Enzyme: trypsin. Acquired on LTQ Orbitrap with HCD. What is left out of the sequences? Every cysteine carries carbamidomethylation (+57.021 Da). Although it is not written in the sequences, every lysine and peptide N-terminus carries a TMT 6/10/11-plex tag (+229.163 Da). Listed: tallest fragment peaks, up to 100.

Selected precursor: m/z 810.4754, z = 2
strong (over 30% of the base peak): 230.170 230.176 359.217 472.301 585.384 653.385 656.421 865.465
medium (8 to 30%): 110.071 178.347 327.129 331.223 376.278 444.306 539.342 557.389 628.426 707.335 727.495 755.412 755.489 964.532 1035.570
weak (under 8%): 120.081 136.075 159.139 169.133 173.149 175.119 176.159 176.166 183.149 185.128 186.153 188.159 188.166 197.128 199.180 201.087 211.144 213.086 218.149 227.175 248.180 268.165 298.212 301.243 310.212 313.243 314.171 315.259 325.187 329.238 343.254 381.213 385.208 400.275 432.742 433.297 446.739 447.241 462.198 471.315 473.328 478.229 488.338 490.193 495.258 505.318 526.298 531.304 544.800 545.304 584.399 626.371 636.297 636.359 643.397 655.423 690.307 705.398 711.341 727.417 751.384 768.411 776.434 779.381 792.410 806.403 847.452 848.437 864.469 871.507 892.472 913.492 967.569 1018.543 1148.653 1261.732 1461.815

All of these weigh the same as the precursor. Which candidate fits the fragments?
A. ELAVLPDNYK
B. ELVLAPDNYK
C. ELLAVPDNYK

ELLAVPDNYK, labeled C. The matched b and y ions number 11 for A, 11 for B and 15 for C.

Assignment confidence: near certain
Identified fragments:
136.075 imm. Y
169.133 internal VP-28
185.128 internal LA
197.128 internal VP
199.180 internal LL-28
213.086 internal PD
227.175 internal LL
230.170 tag ion
268.165 internal AVP
298.212 internal LLA
327.129 internal PDN
331.223 a1
359.217 b1
376.278 y1
444.306 a2
472.301 b2
490.193 internal PDNY
539.342 y2
557.389 a3
585.384 b3
628.426 a4
636.359 y3-17
653.385 y3
656.421 b4
727.495 a5
751.384 y4-17
755.489 b5
768.411 y4
847.452 y5-18
848.437 y5-17
865.465 y5
964.532 y6
967.569 b7
1018.543 y7-17
1035.570 y7
1148.653 y8
1261.732 y9